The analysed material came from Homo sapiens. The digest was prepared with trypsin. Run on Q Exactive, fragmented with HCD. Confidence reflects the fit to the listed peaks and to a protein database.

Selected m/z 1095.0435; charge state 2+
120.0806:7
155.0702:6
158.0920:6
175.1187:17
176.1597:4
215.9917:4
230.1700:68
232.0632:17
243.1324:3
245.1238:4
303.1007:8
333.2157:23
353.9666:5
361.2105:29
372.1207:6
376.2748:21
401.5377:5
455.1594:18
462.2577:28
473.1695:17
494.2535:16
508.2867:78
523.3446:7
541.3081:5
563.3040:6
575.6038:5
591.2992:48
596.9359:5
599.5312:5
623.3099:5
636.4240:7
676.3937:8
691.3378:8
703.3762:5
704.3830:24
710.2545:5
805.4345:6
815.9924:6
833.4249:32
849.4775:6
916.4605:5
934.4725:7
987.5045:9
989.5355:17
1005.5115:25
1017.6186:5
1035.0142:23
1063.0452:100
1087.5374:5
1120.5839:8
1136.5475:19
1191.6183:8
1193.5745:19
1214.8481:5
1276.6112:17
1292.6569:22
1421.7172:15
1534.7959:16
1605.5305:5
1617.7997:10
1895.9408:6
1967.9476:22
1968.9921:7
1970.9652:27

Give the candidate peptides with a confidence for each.
1. (+229.16)-MTELETAMGM(+15.99)IIDVFSR	very strong

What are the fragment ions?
[(175.1187, "y1"), (508.2867, "y4"), (623.3099, "y5"), (849.4775, "y7"), (361.2105, "b1"), (462.2577, "b2"), (591.2992, "b3"), (704.3830, "b4"), (833.4249, "b5"), (934.4725, "b6"), (1005.5115, "b7"), (1136.5475, "b8"), (1193.5745, "b9"), (158.0920, "y1-NH3"), (245.1238, "y2-NH3"), (989.5355, "y9-CH4SO"), (1120.5839, "y10-CH4SO"), (1191.6183, "y11-CH4SO"), (1292.6569, "y12-CH4SO"), (1534.7959, "y14-CH4SO"), (916.4605, "b6-H2O"), (987.5045, "b7-H2O"), (1276.6112, "b10-CH4SO"), (1617.7997, "b13-CH4SO"), (333.2157, "a1"), (563.3040, "a3"), (805.4345, "a5"), (1063.0452, "p-CH4SO^2+"), (243.1324, "int(EL)"), (120.0806, "imm(F)"), (230.1700, "tag ion")]

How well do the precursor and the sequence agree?
The theoretical m/z is 1095.0463, which gives an error of -2.6 ppm.

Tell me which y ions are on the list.
y1, y4, y5 and y7.

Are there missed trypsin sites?
No missed cleavages.

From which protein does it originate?
Protein S100-P (S100P, P25815), residues 1 to 17.